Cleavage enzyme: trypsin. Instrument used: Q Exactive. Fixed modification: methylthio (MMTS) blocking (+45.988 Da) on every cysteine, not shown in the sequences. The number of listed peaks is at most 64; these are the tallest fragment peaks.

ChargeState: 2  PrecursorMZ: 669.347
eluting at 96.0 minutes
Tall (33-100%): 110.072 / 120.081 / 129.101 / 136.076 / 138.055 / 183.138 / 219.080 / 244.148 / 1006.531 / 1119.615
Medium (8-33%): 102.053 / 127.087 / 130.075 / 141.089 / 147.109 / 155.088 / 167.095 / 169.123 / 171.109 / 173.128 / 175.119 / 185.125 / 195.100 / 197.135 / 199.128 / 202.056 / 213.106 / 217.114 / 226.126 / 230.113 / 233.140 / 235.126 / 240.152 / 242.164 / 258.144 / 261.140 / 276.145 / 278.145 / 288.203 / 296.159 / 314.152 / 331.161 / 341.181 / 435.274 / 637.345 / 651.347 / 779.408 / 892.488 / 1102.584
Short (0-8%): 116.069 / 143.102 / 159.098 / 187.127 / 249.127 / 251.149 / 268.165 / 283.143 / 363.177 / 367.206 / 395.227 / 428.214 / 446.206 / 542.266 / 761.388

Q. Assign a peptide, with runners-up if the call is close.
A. AM(+15.99)LNLQSEFIR
Confidence in the match: confident

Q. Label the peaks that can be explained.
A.
120.081,immonium F
175.119,y1
219.080,b2
268.165,b3-CH4SO
288.203,y2
314.152,b3-H2O
435.274,y3
446.206,b4
542.266,b5-NH3
637.345,precursor-CH4SO++
651.347,y5
761.388,y6-H2O
779.408,y6
892.488,y7
1006.531,y8
1102.584,y9-NH3
1119.615,y9

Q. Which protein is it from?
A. DUF6844 domain-containing protein (B1T03_03815, A0A624LJW1), residues 108 to 118 (shared; other genes: 31).

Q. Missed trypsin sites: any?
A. No site was missed.

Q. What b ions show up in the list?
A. b2 and b4.

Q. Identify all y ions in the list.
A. y1, y2, y3, y5, y6, y7, y8 and y9.